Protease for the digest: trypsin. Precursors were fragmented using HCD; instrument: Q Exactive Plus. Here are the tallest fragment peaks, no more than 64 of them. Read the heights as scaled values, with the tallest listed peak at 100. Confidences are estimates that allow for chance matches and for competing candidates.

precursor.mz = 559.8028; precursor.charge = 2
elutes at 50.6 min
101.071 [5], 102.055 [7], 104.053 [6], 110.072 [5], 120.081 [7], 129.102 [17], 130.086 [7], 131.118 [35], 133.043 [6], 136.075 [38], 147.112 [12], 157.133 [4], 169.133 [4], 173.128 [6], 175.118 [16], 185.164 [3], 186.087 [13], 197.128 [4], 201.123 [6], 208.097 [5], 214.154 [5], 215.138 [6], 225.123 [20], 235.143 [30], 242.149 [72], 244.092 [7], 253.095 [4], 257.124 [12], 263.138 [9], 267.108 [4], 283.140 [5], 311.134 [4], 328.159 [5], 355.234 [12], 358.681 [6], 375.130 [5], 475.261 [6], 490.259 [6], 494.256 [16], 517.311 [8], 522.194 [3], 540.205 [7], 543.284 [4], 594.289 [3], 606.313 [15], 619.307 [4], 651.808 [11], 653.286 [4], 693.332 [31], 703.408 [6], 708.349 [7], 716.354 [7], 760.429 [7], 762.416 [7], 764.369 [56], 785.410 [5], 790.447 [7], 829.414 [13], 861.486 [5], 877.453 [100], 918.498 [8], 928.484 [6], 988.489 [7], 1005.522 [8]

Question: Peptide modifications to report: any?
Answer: No, none to report.

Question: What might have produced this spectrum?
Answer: LQLASMQATR
Conf.: high

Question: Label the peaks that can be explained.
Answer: {"101.071": "imm(Q)", "104.053": "imm(M)", "175.118": "y1", "214.154": "a2", "225.123": "b2-NH3", "242.149": "b2", "355.234": "b3", "475.261": "y4", "494.256": "y9-H2O(2+)", "693.332": "y6", "764.369": "y7", "877.453": "y8", "988.489": "y9-NH3"}